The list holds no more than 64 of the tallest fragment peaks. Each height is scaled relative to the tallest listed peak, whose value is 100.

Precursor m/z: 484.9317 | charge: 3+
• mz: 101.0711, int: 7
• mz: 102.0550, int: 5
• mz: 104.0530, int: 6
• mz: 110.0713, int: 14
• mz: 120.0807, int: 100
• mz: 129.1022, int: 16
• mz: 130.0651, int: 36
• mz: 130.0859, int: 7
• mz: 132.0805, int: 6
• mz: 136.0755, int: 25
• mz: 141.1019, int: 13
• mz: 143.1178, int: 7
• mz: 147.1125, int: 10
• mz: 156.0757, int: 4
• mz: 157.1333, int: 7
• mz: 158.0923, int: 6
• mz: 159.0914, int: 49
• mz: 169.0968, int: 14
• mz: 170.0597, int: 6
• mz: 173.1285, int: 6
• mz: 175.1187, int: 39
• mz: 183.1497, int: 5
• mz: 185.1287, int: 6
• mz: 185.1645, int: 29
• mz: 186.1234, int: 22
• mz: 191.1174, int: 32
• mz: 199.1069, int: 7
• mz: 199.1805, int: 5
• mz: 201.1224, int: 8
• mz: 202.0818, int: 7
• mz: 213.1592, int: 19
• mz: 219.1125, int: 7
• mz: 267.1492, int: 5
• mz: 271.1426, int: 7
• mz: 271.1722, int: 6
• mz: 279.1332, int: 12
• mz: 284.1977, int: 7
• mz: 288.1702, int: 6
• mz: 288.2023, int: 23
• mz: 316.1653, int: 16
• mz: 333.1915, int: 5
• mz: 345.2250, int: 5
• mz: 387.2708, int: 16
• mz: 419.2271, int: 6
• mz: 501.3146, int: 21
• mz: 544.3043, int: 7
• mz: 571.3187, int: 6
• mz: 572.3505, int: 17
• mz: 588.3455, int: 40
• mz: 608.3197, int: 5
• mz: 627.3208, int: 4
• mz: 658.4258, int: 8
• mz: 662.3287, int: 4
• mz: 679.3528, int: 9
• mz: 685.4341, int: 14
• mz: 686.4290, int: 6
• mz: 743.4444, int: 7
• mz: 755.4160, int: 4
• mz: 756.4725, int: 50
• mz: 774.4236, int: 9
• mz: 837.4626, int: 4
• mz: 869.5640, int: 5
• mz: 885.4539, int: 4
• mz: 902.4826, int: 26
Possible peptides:
1) AFFK[Carbamidomethyl]GAWSNVLR | high
2) [Carbamidomethyl]-AFFKGAWSNVLR | very low
Same sequence; the site is what is uncertain.
Modifications: carbamidomethylation on K4
Chemical formula: C69H101N19O16
Monoisotopic mass: 1451.7674 Da
Matched intensity: 52%
Bonds covered: 10 of 11
Residues whose order the peaks leave open: A1-F2
Labelled peaks (top candidate):
| m/z | ion |
|---|---|
| 120.0807 | imm. F |
| 158.0923 | y1-NH3+ |
| 159.0914 | imm. W |
| 175.1187 | y1+ |
| 185.1645 | int. VL-CO |
| 191.1174 | a2+ |
| 202.0818 | int. SN |
| 213.1592 | int. VL |
| 219.1125 | b2+ |
| 267.1492 | b4-H2O++ |
| 288.2023 | y2+ |
| 333.1915 | int. FK[Carbamidomethyl] |
| 387.2708 | y3+ |
| 501.3146 | y4+ |
| 544.3043 | y9++ |
| 571.3187 | y5-NH3+ |
| 588.3455 | y5+ |
| 608.3197 | b5+ |
| 662.3287 | b6-NH3+ |
| 679.3528 | b6+ |
| 774.4236 | y6+ |
| 885.4539 | y8-NH3+ |
| 902.4826 | y8+ |

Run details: The sample derives from Mus musculus. The sample: genotype: wild type. Protease used: trypsin. These are HCD spectra acquired on Q Exactive Plus.